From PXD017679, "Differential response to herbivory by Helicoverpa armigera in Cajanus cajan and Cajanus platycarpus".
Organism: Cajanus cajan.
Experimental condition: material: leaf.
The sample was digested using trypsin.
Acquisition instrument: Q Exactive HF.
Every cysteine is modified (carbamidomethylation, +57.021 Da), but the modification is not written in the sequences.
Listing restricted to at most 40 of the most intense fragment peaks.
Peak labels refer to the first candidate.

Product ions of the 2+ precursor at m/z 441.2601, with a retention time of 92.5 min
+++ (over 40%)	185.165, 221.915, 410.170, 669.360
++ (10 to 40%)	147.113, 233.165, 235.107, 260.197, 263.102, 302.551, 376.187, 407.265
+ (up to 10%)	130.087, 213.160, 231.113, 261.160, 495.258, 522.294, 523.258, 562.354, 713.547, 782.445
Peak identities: 147.11 y1 +K; 260.20 y2 +L; 407.27 y3 +F; 522.29 y4 +D; 669.36 y5 +F; 782.45 y6 +I; 213.16 b2 +VI; 130.09 y1-NH3; 185.17 a2; 233.17 int IF-CO; 235.11 int FD-CO; 261.16 int IF; 263.10 int FD; 376.19 int IFD; 410.17 int FDF; 523.26 int IFDF
Leading candidate: VIFDFLK, 99%
Modified residues: none | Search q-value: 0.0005 | Protein: methionine S-methyltransferase (KK1_017818, A0A151T856) | Position in protein: 373-379 | Neutral mass: 880.506 Da | Order taken from the database: none